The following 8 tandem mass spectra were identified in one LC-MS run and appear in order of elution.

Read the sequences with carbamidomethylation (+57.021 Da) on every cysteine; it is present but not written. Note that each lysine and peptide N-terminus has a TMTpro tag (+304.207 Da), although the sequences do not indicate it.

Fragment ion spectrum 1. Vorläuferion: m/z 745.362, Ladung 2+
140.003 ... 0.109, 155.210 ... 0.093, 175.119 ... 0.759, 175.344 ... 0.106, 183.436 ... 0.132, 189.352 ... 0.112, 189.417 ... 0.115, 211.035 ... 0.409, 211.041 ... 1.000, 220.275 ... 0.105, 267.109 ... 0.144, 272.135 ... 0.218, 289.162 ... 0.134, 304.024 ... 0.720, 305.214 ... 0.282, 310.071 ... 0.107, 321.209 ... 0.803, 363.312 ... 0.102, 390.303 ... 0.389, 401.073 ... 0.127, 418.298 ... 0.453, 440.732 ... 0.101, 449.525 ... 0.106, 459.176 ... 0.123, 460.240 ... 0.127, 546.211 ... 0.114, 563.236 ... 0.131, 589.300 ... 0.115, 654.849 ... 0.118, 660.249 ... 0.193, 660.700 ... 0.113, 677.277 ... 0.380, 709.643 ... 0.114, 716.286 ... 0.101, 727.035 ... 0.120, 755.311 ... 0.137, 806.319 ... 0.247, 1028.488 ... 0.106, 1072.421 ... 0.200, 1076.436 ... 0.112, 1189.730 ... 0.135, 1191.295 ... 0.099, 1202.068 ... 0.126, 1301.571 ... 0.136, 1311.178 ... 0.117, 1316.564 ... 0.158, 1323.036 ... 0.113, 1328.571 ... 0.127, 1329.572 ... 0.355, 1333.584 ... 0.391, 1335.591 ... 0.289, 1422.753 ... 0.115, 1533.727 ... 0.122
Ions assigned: [(175.119, "y(1) +R"), (289.162, "y(2) +N"), (563.236, "y(4) +NC"), (677.277, "y(5) +N"), (806.319, "y(6) +E"), (1072.421, "y(8) +HE"), (418.298, "b(1) +L"), (272.135, "y(2)-NH3"), (546.211, "y(4)-NH3"), (660.249, "y(5)-NH3"), (459.176, "y(7)-H2O²⁺"), (390.303, "a(1)"), (305.214, "tag ion")]
First choice: LHEENNCNR
Confidence: secure, 99%
Elemental formula: C53[13C]7H97N19[15N]2O21S | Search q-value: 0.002

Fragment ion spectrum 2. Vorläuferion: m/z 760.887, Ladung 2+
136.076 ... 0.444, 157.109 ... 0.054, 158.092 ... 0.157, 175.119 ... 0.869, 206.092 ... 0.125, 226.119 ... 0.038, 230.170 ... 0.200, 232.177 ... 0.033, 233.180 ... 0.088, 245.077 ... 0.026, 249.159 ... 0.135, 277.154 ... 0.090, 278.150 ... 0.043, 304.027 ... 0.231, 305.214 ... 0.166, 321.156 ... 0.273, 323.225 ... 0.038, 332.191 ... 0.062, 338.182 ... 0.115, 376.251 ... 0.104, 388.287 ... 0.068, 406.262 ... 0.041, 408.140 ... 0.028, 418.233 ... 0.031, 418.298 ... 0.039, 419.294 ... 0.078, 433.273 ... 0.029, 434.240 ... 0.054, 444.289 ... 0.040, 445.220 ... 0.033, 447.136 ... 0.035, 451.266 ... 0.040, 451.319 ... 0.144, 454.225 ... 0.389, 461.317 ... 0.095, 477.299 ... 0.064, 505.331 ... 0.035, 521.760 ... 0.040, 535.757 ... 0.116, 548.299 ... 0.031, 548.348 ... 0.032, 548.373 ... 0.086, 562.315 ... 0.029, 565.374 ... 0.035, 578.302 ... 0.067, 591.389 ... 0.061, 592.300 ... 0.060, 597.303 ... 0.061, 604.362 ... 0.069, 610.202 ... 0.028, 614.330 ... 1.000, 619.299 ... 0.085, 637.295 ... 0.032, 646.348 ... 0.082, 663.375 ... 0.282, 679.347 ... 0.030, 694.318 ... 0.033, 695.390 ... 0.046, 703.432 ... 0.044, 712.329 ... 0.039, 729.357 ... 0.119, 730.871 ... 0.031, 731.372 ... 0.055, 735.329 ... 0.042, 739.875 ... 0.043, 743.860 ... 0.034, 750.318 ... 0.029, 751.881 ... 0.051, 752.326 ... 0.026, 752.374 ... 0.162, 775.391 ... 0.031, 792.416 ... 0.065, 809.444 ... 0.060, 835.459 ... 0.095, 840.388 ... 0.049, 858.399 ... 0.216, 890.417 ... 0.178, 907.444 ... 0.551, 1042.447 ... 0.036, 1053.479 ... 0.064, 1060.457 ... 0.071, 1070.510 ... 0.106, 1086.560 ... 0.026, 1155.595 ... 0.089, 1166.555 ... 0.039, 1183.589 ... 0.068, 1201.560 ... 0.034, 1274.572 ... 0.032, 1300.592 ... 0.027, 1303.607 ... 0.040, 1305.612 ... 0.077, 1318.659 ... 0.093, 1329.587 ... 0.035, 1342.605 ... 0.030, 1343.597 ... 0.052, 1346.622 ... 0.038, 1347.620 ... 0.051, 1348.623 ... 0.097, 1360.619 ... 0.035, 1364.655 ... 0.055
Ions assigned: [(175.119, "y(1) +R"), (338.182, "y(2) +Y"), (451.266, "y(3) +L"), (614.330, "y(4) +Y"), (729.357, "y(5) +D"), (858.399, "y(6) +E"), (1060.457, "y(8) +SD"), (461.317, "b(1) +R"), (548.348, "b(2) +S"), (663.375, "b(3) +D"), (792.416, "b(4) +E"), (907.444, "b(5) +D"), (454.225, "b(5)²⁺"), (1070.510, "b(6) +Y"), (535.757, "b(6)²⁺"), (1183.589, "b(7) +L"), (592.300, "b(7)²⁺"), (157.109, "y(1)-H2O"), (158.092, "y(1)-NH3"), (321.156, "y(2)-NH3"), (434.240, "y(3)-NH3"), (597.303, "y(4)-NH3"), (712.329, "y(5)-NH3"), (840.388, "y(6)-H2O"), (1042.447, "y(8)-H2O"), (646.348, "b(3)-NH3"), (775.391, "b(4)-NH3"), (890.417, "b(5)-NH3"), (445.220, "b(5)-H2O²⁺"), (1053.479, "b(6)-NH3"), (1166.555, "b(7)-NH3"), (1155.595, "a(7)"), (751.881, "precursor-H2O²⁺"), (752.374, "precursor-NH3²⁺"), (245.077, "DE internal"), (249.159, "YL-CO internal"), (277.154, "YL internal"), (408.140, "EDY internal"), (447.136, "SDED internal"), (136.076, "imm Y"), (305.214, "tag ion")]
First choice: RSDEDYLYR
Confidence: secure, 99%
Elemental formula: C60[13C]7H102N16[15N]2O22 | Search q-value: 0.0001

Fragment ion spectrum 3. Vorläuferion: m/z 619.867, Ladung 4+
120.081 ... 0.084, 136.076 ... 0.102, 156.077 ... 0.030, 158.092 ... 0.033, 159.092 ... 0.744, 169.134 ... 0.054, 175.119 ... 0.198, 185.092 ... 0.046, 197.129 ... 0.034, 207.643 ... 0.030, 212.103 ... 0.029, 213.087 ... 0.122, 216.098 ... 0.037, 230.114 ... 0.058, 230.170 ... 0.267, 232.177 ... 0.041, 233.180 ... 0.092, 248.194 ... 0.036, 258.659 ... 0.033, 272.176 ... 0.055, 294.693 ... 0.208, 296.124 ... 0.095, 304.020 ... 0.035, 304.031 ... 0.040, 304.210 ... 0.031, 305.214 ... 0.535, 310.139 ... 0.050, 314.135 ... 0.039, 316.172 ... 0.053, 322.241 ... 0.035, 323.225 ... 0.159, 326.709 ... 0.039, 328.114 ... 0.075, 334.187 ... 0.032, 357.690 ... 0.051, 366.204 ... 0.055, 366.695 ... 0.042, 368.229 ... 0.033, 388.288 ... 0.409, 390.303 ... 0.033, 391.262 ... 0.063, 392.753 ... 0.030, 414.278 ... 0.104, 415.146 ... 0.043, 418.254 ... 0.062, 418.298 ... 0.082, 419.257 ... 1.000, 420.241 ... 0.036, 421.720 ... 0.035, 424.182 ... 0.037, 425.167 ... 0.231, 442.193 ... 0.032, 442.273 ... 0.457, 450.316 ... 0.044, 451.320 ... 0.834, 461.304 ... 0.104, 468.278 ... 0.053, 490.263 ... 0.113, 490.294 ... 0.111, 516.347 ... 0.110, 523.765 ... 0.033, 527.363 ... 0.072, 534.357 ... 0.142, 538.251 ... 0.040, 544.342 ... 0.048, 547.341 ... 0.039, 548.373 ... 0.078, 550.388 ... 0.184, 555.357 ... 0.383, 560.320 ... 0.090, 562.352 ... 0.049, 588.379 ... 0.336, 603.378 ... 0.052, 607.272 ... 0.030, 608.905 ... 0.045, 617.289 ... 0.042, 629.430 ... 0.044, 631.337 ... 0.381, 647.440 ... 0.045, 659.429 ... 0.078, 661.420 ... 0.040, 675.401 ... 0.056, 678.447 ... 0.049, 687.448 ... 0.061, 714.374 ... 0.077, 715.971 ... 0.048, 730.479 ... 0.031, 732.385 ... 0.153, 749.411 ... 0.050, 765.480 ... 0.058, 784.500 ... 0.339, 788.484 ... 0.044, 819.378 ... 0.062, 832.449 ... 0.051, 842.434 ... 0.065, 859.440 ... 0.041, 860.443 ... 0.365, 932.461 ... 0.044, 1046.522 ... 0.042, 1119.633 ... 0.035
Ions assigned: [(451.320, "y(1) +K"), (588.379, "y(2) +H"), (294.693, "y(2)²⁺"), (687.448, "y(3) +V"), (784.500, "y(4) +P"), (392.753, "y(4)²⁺"), (608.905, "y(5)²⁺ +K"), (659.429, "y(6)²⁺ +T"), (715.971, "y(7)²⁺ +I"), (419.257, "b(1) +N"), (631.337, "b(3) +PD"), (732.385, "b(4) +T"), (860.443, "b(5) +Q"), (1046.522, "b(6) +W"), (714.374, "b(4)-H2O"), (842.434, "b(5)-H2O"), (391.262, "a(1)"), (832.449, "a(5)"), (169.134, "PV-CO internal"), (185.092, "PD-CO internal"), (197.129, "PV internal"), (212.103, "TQ-H2O internal"), (213.087, "PD internal"), (230.114, "TQ internal"), (296.124, "PDT-H2O internal"), (314.135, "PDT internal"), (334.187, "PVH internal"), (442.193, "PDTQ internal"), (516.347, "TK-H2O internal"), (534.357, "TK internal"), (629.430, "KPV internal"), (647.440, "ITK internal"), (730.479, "TKPV internal"), (159.092, "imm W"), (305.214, "tag ion")]
First choice: NPDTQWITKPVHK
Confidence: secure, 99%
Elemental formula: C95[13C]21H185N23[15N]6O29 | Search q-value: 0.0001

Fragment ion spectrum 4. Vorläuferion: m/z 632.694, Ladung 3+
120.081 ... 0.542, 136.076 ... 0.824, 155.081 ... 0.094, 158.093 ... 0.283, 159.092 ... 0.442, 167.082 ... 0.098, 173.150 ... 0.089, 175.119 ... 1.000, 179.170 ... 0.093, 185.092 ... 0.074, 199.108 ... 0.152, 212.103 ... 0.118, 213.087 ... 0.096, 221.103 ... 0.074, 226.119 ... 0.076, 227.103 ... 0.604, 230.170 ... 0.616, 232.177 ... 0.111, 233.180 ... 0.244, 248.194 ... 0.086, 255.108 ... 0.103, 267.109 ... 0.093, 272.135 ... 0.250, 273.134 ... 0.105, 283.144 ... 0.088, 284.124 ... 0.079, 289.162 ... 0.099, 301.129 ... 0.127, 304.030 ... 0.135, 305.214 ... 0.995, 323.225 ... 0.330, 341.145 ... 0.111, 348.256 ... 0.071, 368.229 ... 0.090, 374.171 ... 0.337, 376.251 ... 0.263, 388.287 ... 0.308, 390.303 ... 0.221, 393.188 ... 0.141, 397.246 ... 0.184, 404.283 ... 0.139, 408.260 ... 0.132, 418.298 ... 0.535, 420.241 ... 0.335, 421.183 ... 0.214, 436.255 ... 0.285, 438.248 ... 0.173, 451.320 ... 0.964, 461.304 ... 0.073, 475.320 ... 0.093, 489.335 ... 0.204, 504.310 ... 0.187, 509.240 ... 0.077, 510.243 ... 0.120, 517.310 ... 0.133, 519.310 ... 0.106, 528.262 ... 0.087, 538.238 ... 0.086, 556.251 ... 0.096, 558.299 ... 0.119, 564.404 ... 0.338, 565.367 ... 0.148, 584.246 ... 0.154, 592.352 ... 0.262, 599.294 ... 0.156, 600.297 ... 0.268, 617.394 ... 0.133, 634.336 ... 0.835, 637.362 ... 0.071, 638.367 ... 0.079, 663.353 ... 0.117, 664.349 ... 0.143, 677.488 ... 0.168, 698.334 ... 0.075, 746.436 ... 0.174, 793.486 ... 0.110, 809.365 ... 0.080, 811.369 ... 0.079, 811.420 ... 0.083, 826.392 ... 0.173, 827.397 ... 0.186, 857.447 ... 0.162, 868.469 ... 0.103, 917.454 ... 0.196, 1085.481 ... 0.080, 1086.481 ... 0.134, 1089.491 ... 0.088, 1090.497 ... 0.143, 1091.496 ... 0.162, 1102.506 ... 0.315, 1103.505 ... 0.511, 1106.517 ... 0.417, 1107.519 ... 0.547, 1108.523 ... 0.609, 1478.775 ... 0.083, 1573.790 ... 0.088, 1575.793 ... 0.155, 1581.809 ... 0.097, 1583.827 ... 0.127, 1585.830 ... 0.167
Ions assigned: [(175.119, "y(1) +R"), (793.486, "y(4) +EKG"), (397.246, "y(4)²⁺"), (1478.775, "y(10)"), (418.298, "b(1) +L"), (489.335, "b(2) +A"), (617.394, "b(3) +Q"), (746.436, "b(4) +E"), (158.093, "y(1)-NH3"), (390.303, "a(1)"), (305.214, "tag ion")]
First choice: LAQELEDEKGR
Confidence: probable, 90%
Elemental formula: C69[13C]14H140N18[15N]4O27 | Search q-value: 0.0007

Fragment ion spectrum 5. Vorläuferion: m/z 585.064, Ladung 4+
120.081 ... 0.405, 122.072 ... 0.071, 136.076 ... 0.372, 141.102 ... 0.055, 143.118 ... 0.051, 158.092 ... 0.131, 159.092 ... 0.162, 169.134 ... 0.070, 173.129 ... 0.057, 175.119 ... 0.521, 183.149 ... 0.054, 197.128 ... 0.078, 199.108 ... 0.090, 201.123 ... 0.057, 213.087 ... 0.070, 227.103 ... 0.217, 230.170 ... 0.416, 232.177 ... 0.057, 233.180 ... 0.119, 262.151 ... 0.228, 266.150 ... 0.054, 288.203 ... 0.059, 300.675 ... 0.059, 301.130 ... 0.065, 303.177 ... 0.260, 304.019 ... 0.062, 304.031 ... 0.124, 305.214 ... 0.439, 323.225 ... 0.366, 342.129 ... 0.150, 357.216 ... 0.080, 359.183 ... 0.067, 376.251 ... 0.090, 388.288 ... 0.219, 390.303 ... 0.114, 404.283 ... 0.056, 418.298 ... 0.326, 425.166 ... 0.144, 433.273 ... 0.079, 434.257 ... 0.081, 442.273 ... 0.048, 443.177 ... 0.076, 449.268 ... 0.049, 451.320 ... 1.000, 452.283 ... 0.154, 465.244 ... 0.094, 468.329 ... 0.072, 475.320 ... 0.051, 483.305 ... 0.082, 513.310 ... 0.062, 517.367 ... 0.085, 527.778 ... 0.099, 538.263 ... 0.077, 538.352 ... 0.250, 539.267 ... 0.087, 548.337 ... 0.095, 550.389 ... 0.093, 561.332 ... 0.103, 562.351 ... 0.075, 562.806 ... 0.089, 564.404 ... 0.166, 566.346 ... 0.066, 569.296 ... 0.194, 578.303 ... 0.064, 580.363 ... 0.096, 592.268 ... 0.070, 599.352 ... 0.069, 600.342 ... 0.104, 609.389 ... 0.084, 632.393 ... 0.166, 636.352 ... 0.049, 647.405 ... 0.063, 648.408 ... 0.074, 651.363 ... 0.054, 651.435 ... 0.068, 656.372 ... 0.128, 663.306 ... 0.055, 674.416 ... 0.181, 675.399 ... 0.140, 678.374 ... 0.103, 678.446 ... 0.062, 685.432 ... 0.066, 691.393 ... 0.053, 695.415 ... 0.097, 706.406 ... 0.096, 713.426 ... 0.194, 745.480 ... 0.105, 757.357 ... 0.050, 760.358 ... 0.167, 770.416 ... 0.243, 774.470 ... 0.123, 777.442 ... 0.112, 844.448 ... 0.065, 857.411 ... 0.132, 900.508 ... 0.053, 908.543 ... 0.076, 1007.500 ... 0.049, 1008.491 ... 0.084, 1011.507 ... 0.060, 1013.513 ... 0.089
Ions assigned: [(175.119, "y(1) +R"), (303.177, "y(2) +Q"), (592.268, "y(5) +SSD"), (663.306, "y(6) +A"), (760.358, "y(7) +P"), (857.411, "y(8) +P"), (376.251, "b(1) +A"), (513.310, "b(2) +H"), (600.342, "b(3) +S"), (300.675, "b(3)²⁺"), (713.426, "b(4) +L"), (357.216, "b(4)²⁺"), (527.778, "b(7)²⁺ +PED"), (578.303, "b(8)²⁺ +T"), (158.092, "y(1)-NH3"), (695.415, "b(4)-H2O"), (569.296, "b(8)-H2O²⁺"), (685.432, "a(4)"), (305.214, "tag ion")]
First choice: AHSLPEDTLVLPPASSDQR
Confidence: secure, 99%
Elemental formula: C95[13C]7H166N26[15N]2O34 | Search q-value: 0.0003

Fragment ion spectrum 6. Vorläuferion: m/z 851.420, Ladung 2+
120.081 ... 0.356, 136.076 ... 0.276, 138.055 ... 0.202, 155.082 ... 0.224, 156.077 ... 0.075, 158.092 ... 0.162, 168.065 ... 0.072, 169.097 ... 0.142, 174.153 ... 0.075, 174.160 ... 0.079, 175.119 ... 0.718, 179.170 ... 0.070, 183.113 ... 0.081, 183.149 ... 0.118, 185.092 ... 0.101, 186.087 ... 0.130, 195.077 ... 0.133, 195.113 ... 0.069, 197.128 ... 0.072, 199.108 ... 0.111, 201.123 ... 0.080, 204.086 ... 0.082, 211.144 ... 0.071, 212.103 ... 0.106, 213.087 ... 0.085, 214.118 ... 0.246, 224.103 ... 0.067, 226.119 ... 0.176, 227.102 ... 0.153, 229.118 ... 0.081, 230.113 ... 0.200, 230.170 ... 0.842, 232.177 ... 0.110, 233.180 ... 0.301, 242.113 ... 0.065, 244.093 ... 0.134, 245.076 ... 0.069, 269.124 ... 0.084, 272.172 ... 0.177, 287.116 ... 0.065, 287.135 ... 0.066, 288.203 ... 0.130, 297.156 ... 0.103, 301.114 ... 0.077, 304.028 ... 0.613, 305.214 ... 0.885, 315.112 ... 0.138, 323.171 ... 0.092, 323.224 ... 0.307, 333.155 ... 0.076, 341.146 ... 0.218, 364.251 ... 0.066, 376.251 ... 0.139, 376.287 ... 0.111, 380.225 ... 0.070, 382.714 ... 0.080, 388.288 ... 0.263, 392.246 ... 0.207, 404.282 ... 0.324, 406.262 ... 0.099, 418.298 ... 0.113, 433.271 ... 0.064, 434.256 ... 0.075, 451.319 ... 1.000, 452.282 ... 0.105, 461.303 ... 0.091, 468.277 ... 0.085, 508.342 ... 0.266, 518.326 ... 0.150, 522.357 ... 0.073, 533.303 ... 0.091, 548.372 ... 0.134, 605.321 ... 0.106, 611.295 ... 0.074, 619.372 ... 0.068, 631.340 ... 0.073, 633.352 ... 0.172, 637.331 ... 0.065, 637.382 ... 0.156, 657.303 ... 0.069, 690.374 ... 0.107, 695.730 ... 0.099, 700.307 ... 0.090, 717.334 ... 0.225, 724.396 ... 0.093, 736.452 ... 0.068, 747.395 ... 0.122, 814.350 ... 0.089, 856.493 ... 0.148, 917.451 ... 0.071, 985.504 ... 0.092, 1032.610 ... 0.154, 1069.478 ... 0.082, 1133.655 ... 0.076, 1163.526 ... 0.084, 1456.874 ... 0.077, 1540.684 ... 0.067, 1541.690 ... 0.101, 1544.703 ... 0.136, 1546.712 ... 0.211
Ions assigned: [(175.119, "y(1) +R"), (717.334, "y(6)"), (1163.526, "y(10)"), (392.246, "b(1) +S"), (724.396, "b(4) +FGQ"), (985.504, "b(6) +FN"), (158.092, "y(1)-NH3"), (287.135, "y(2)-NH3"), (700.307, "y(6)-NH3"), (814.350, "y(7)-NH3"), (364.251, "a(1)"), (120.081, "imm F"), (305.214, "tag ion")]
First choice: SFGQFNPGCVER
Confidence: probable, 90%
Elemental formula: C68[13C]7H113N19[15N]2O22S | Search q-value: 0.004

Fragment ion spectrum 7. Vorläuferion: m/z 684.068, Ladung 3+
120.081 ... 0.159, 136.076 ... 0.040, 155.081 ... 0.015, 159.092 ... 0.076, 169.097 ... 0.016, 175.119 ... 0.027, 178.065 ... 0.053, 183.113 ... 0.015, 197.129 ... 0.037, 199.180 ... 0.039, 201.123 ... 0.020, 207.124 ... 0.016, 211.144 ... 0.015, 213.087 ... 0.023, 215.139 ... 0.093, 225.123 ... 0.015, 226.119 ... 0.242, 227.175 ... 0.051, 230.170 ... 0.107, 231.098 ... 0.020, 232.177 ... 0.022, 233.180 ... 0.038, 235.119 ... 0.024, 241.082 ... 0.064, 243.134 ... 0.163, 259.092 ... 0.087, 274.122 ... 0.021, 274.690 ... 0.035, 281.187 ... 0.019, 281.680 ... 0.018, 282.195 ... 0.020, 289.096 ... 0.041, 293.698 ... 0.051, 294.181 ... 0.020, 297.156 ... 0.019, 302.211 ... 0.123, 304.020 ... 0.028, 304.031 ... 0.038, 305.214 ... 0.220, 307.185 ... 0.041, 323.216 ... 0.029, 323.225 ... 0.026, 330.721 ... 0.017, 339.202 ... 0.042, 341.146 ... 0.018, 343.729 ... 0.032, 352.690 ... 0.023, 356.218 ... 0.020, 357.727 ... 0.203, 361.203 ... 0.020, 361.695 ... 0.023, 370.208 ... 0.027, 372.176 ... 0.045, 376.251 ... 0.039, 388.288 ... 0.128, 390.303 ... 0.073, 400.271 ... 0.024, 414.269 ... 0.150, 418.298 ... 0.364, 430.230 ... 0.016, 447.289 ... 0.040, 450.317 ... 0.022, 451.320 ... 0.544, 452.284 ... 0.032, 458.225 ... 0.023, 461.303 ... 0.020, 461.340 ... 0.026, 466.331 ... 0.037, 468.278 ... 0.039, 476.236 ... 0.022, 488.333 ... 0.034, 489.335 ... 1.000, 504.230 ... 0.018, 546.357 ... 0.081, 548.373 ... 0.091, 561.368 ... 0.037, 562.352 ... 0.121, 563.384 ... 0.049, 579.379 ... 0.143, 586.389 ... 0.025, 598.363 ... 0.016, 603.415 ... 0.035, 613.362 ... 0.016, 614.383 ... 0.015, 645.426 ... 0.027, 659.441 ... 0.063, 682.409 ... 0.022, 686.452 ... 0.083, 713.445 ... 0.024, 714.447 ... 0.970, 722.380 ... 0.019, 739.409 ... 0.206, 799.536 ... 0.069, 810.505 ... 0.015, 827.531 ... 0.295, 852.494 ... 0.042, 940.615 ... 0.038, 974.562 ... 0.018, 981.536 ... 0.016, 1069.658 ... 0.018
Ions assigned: [(451.320, "y(1) +K"), (579.379, "y(2) +Q"), (739.409, "y(3) +C"), (370.208, "y(3)²⁺"), (852.494, "y(4) +I"), (981.536, "y(5) +E"), (418.298, "b(1) +L"), (489.335, "b(2) +A"), (586.389, "b(3) +P"), (714.447, "b(4) +Q"), (827.531, "b(5) +I"), (940.615, "b(6) +L"), (1069.658, "b(7) +E"), (561.368, "y(2)-H2O"), (562.352, "y(2)-NH3"), (281.680, "y(2)-NH3²⁺"), (722.380, "y(3)-NH3"), (361.695, "y(3)-NH3²⁺"), (810.505, "b(5)-NH3"), (390.303, "a(1)"), (461.340, "a(2)"), (686.452, "a(4)"), (799.536, "a(5)"), (169.097, "AP internal"), (199.180, "IL-CO internal"), (215.139, "LE-CO internal"), (225.123, "LE-H2O internal"), (226.119, "PQ internal"), (227.175, "IL internal"), (231.098, "EE-CO internal"), (241.082, "EE-H2O internal"), (243.134, "LE internal"), (259.092, "EE internal"), (274.122, "IC internal"), (289.096, "CQ internal"), (297.156, "APQ internal"), (339.202, "PQI internal"), (356.218, "ILE internal"), (372.176, "LEE internal"), (452.284, "PQIL internal"), (305.214, "tag ion")]
First choice: LAPQILEEICQK
Confidence: secure, 99%
Elemental formula: C79[13C]14H158N18[15N]4O26S | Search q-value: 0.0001

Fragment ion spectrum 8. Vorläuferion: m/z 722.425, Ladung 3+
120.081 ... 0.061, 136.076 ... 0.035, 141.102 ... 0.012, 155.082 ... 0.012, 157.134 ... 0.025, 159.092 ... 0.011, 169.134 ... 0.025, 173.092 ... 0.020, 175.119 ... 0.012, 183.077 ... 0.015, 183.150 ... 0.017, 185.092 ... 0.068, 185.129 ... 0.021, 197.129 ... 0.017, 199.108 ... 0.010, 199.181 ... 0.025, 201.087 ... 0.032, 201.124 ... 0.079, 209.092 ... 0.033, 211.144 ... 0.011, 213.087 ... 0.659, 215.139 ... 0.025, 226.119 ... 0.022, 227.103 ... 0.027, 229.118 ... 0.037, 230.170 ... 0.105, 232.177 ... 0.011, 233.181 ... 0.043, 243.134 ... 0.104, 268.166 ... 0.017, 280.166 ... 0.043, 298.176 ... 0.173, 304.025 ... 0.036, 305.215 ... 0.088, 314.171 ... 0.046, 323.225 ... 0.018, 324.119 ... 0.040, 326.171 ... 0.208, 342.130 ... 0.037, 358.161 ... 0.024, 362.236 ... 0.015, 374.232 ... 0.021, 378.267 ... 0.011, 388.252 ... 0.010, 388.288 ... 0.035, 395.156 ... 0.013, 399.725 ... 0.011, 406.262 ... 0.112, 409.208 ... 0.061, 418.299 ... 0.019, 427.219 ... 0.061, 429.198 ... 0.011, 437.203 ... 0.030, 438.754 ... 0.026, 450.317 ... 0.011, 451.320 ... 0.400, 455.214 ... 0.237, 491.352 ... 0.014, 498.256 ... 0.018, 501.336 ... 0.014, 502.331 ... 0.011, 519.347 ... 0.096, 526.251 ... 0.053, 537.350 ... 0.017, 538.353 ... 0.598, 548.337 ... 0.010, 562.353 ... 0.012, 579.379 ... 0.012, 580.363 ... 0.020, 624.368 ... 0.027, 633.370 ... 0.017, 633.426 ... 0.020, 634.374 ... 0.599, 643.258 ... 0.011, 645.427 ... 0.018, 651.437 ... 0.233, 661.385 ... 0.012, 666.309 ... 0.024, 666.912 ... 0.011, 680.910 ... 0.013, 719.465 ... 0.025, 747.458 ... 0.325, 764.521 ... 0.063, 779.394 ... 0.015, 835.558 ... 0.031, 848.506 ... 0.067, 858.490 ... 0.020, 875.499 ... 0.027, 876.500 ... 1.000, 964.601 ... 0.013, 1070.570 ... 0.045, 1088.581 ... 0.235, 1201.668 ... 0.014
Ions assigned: [(451.320, "y(1) +K"), (538.353, "y(2) +S"), (651.437, "y(3) +L"), (764.521, "y(4) +L"), (835.558, "y(5) +A"), (964.601, "y(6) +E"), (406.262, "b(1) +T"), (519.347, "b(2) +I"), (634.374, "b(3) +D"), (747.458, "b(4) +I"), (876.500, "b(5) +E"), (1088.581, "b(7) +PD"), (1201.668, "b(8) +I"), (633.426, "y(3)-H2O"), (501.336, "b(2)-H2O"), (858.490, "b(5)-H2O"), (1070.570, "b(7)-H2O"), (378.267, "a(1)"), (491.352, "a(2)"), (719.465, "a(4)"), (848.506, "a(5)"), (157.134, "AL-CO internal"), (173.092, "EA-CO internal"), (183.077, "EA-H2O internal"), (185.092, "PD-CO internal"), (185.129, "AL internal"), (199.108, "EP-CO internal"), (201.087, "EA internal"), (201.124, "LS internal"), (209.092, "EP-H2O internal"), (213.087, "PD internal"), (215.139, "IE-CO internal"), (227.103, "EP internal"), (229.118, "ID internal"), (243.134, "IE internal"), (314.171, "IEA internal"), (324.119, "EPD-H2O internal"), (326.171, "PDI internal"), (342.130, "EPD internal"), (358.161, "DIE internal"), (429.198, "DIEA internal"), (455.214, "DIEP internal"), (526.251, "PDIEA internal"), (305.215, "tag ion")]
First choice: TIDIEPDIEALLSK
Confidence: secure, 99%
Elemental formula: C85[13C]14H167N17[15N]4O31 | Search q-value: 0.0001

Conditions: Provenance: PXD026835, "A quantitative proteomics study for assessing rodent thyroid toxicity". The sample was taken from Rattus norvegicus. Conditions of this sample: strain: Wistar (RjHan:WI), male; material: liver; fraction: 2. Protease: trypsin. Instrument: Q Exactive HF (fragmentation by HCD).